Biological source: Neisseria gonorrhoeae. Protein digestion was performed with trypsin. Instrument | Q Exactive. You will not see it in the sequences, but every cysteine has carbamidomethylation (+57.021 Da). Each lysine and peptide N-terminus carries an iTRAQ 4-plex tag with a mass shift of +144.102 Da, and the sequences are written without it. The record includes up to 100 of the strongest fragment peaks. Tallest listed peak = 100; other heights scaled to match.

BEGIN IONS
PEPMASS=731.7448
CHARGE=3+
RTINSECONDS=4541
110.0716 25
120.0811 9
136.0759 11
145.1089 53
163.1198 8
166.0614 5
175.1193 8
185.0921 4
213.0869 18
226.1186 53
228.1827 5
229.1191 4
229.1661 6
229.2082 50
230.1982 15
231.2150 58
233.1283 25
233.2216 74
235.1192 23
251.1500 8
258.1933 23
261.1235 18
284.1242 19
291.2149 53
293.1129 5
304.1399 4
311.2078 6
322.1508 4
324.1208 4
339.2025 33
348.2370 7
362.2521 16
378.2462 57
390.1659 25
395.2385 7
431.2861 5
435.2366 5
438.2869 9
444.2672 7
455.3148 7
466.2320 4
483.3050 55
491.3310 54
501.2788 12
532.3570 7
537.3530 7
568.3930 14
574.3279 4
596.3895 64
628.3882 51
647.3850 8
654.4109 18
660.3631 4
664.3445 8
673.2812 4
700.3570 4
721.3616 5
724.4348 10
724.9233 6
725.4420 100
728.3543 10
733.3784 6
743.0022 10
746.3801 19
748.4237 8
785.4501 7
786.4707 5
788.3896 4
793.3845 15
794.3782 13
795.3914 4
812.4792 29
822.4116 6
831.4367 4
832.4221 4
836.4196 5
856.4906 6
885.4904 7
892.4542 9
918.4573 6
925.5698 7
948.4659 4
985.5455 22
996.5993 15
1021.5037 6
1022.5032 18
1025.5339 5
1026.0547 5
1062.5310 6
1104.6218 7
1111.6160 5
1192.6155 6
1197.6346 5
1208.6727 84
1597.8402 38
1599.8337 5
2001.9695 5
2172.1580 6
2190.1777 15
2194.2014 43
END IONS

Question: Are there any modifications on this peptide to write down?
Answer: No modifications to list.

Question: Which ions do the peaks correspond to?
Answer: 291.21 y1 +K; 378.25 y2 +S; 491.33 y3 +L; 628.39 y4 +H; 725.44 y5 +P; 812.48 y6 +S; 925.57 y7 +L; 996.60 y8 +A; 1111.62 y9 +D; 1208.67 y10 +P; 1597.84 y13 +PYE; 258.19 b1 +L; 483.31 b3 +PQ; 596.39 b4 +L; 985.55 b7 +PYE; 1197.63 b9 +PD; 660.36 y11-H2O(2+); 230.20 a1; 455.31 a3; 568.39 a4; 185.09 int. SP; 213.09 int. PD; 226.12 int. PQ; 233.13 int. PY-CO; 235.12 int. PH; 251.15 int. HL; 261.12 int. PY; 284.12 int. PDA; 293.11 int. YE; 304.14 int. SPH-H2O; 322.15 int. SPH; 339.20 int. PQL; 390.17 int. PYE; 435.24 int. LSPH; 673.28 int. PYEPDA; 110.07 immonium H; 136.08 immonium Y; 145.11 tag ion

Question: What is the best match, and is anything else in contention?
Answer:
1. LPQLPYEPDALSPHLSK [0.99]
Further peaks fit a co-eluting peptide: AVGEYEVEVALHTDAVAK, charge 3, m/z 730.40; its peaks: 362.25 y2; 501.28 b4; 532.36 y4; 647.39 y5; 664.34 b5; 793.38 b6; 885.49 y7; 892.45 b7